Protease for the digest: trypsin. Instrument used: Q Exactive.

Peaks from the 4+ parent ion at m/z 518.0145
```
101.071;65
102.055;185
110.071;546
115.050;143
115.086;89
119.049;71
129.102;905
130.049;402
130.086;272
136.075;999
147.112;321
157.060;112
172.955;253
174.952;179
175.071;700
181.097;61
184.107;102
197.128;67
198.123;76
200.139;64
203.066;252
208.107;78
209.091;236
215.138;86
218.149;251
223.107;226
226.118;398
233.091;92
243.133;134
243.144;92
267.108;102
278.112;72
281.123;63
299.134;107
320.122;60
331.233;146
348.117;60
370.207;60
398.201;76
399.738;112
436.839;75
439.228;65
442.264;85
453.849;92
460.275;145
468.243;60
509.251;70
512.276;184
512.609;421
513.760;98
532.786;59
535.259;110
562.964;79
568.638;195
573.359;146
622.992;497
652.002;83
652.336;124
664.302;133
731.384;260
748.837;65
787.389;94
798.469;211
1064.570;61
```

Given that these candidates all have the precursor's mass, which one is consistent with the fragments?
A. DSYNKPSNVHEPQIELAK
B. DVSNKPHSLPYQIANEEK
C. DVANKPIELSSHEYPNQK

The answer is DSYNKPSNVHEPQIELAK, option A. For the b and y ions, the match counts are 15 for A, 3 for B and 2 for C.

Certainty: 99%
Annotation: 136.075 is immonium Y, 129.102 is y1-H2O, 175.071 is a2, 110.071 is immonium H, 622.992 is y16+++, 226.118 is internal PQ, 147.112 is y1, 130.086 is y1-NH3, 731.384 is y13++, 203.066 is b2, 218.149 is y2, 798.469 is y7, 568.638 is y15+++, 102.055 is immonium E, 331.233 is y3, 573.359 is y5, 460.275 is y4, 243.133 is internal IE, 664.302 is internal PSNVHE, 652.336 is y17+++ isotope, 399.738 is y7++, 535.259 is internal PSNVH, 299.134 is internal PSN, 267.108 is internal HE, 243.144 is internal NK, 215.138 is internal IE-CO, 442.264 is y4-H2O, 652.002 is y17+++, 198.123 is internal PQ-CO, 398.201 is internal PSNV, 278.112 is internal YN, 101.071 is immonium Q, 748.837 is b13++, 200.139 is y2-H2O, 281.123 is internal PSN-H2O, 1064.570 is y9, 348.117 is b3-H2O, 468.243 is internal EPQI, 532.786 is y9++